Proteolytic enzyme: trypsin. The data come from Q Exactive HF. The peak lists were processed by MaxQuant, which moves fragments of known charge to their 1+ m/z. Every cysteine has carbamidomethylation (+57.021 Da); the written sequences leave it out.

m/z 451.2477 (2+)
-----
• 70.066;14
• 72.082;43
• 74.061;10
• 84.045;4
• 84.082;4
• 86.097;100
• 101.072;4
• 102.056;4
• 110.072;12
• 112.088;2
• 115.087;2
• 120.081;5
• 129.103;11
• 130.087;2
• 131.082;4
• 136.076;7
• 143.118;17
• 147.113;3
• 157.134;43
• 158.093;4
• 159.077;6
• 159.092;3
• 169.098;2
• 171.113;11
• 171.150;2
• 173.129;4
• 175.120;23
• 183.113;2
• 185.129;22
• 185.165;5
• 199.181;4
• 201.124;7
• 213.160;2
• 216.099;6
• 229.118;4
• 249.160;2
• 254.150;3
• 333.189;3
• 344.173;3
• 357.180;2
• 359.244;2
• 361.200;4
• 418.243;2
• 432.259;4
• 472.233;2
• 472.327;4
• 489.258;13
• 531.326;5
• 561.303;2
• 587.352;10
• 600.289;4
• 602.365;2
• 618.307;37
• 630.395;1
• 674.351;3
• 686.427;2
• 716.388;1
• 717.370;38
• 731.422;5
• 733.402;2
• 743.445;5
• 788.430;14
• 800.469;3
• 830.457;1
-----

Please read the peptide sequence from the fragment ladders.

Precursor m/z 451.2477 at 2+ works out to 900.481 Da neutral mass.

In the y series, reading runs from the C-terminus and begins at water plus a proton (19.018):
y1 175.120: +156.102 = R
y2 361.200: +186.080 = W
y3 489.258: +128.058 = Q
y4 618.307: +129.049 = E
y5 717.370: +99.063 = V
y6 830.457: +113.087 = L/I
From the last y ion up to MH+: 71.03 = A

The matched peptide is ALVEQWR, calculated mass 900.482 Da. The mass differences alone cannot distinguish L from I.

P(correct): 99%
Explained peaks:
m/z 175.120: y1 +R
m/z 361.200: y2 +W
m/z 489.258: y3 +Q
m/z 618.307: y4 +E
m/z 717.370: y5 +V
m/z 830.457: y6 +L
m/z 185.129: b2 +AL
m/z 158.093: y1-NH3
m/z 344.173: y2-NH3
m/z 472.233: y3-NH3
m/z 600.289: y4-H2O
m/z 157.134: a2
m/z 185.165: int(LV-CO)
m/z 201.124: int(VE-CO)
m/z 213.160: int(LV)
m/z 229.118: int(VE)
m/z 357.180: int(VEQ)
m/z 72.082: Imm-V
m/z 84.045: Imm-E-H2O
m/z 86.097: Imm-L/I
m/z 101.072: Imm-Q
m/z 102.056: Imm-E
m/z 112.088: Imm-R-NH3
m/z 159.092: Imm-W